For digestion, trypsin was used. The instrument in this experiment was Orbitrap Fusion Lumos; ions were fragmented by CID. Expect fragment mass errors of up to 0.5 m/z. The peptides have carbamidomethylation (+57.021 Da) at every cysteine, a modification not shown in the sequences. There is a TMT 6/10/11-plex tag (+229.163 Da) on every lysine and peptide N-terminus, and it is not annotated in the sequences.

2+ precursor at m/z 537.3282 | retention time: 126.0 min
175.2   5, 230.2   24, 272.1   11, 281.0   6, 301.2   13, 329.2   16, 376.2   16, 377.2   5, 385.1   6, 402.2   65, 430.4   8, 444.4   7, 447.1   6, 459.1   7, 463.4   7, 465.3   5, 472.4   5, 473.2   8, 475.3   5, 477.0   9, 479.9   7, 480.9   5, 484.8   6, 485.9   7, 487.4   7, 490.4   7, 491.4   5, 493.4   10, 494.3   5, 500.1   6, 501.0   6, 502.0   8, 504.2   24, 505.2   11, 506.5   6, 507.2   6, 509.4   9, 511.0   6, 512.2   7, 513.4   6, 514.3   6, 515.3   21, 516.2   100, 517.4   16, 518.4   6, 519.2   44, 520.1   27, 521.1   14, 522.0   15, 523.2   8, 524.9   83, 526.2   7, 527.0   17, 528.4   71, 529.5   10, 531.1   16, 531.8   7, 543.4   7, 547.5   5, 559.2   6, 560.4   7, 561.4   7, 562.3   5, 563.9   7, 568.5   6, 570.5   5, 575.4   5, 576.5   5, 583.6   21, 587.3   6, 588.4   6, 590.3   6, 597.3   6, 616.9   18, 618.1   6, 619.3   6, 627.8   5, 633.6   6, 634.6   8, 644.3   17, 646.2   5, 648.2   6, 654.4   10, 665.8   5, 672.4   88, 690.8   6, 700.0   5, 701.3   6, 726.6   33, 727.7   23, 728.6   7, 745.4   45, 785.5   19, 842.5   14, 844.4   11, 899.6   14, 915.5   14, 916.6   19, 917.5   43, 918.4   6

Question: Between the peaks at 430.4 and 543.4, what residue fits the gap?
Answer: The gap amounts to 113.0; the matching residue is leucine or isoleucine (L/I) at residue mass 113.1.

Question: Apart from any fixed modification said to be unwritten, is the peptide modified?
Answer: No, nothing to report.

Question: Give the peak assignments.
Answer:
m/z 175.2: y1+
m/z 272.1: y3-NH3+
m/z 301.2: a1+
m/z 329.2: b1+
m/z 402.2: y4+
m/z 430.4: b2+
m/z 514.3: y5-NH3+
m/z 515.3: a3+
m/z 528.4: parent-H2O++
m/z 531.1: y5+
m/z 543.4: b3+
m/z 644.3: y6+
m/z 654.4: b4-H2O+
m/z 672.4: b4+
m/z 745.4: y7+
m/z 785.5: b5+
m/z 842.5: b6+
m/z 899.6: b7+

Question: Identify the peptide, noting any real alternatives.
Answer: {"VTLELGGR": "99%"}

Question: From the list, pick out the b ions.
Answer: b1, b2, b3, b4, b5, b6 and b7.

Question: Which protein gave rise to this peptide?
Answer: Retinaldehyde dehydrogenase 3 (Aldh1a3, Q8K4D8), residues 277 to 284.

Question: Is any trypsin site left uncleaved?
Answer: No missed sites.